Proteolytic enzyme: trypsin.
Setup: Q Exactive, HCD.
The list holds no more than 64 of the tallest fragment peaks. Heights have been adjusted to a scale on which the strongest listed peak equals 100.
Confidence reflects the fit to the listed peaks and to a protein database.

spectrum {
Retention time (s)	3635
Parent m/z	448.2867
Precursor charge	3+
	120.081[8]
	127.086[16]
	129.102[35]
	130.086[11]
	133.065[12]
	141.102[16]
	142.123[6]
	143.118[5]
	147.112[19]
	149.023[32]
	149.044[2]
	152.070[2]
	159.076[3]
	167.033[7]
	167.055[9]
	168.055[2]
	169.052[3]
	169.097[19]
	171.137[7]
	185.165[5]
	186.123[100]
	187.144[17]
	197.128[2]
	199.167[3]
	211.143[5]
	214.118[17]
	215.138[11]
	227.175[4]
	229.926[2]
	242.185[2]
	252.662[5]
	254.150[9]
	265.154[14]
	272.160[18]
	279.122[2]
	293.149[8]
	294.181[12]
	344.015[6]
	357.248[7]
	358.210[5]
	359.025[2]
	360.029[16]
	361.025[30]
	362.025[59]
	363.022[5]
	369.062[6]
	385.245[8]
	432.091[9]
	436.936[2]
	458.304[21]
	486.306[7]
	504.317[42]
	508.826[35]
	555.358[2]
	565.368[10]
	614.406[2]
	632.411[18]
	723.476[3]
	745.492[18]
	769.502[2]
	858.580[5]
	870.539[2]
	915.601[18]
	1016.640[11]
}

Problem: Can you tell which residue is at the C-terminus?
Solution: Residue: lysine (K).

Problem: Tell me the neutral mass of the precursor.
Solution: Mass (neutral) 1341.838 Da, computed as (m/z − 1.00728) × 3.

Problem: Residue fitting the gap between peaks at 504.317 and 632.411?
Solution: Between the peaks lies a gap of 128.094, matching lysine (K), for which the residue mass is 128.095.

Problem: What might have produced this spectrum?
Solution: NVITGLIKPLFK
Confidence in the match: 99%
Other possibilities: none found

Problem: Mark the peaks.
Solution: a2 at 186.123, y4 at 504.317, y1-H2O at 129.102, y9++ at 508.826, y8++ at 458.304, y1 at 147.112, y5 at 632.411, int ITG at 272.160, y8 at 915.601, y6 at 745.492, int IT-CO at 187.144, b2 at 214.118, y2 at 294.181, int IT at 215.138, y9 at 1016.640, y1-NH3 at 130.086, y10++ at 565.368, int ITG-H2O at 254.150, Imm-F at 120.081, int ITGL at 385.245, y4-H2O at 486.306, y4++ at 252.662, int PL at 211.143, y7 at 858.580, int PLF at 358.210, int LI at 227.175, int TG at 159.076, int IK at 242.185, int IT-H2O at 197.128

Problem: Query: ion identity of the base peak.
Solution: m/z 186.123 is due to a2, that is, the first 2 residues (NV), charge 1+, minus CO.